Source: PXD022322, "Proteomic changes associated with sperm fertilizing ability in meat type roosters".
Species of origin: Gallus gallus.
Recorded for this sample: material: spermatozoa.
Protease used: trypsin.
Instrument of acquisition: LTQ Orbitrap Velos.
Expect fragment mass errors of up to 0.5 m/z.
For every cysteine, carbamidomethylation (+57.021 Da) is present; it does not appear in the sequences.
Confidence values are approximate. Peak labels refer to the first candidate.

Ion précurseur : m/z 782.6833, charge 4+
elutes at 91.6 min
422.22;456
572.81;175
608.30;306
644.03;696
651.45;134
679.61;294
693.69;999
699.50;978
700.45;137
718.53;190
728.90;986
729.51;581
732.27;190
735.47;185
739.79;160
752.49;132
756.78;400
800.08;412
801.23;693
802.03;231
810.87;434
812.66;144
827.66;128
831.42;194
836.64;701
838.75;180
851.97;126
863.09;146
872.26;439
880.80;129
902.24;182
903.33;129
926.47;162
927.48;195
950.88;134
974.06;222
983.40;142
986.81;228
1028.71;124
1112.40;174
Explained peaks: {"y6": 699.50, "y7 +I": 812.66, "y8 +D": 927.48, "y9 +T": 1028.71, "y15^2": 801.23, "y16^2 +A": 836.64, "y17^2 +A": 872.26, "y23^2": 1112.40, "b8": 735.47, "b16^2": 693.69, "b17^2 +A": 728.90, "b19^2 +AA": 800.08, "b22^2 +PVG": 926.47, "y16-H2O^2": 827.66, "y17-H2O^2": 863.09, "y6 isotope": 700.45}
Best candidate: VAPAPAVEAVPAAAAVAAAPVGTFTDIPISNIR, probability 0.90
Molecular formula: C142H231N37O42
Calculated mass: 3126.7077 Da
Intensity explained: 52%
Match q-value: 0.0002
Taxon: Gallus gallus
Order taken from the database: V1-E8, A9-V10, P11-V16, P20-G22, T23-F24, P28-R33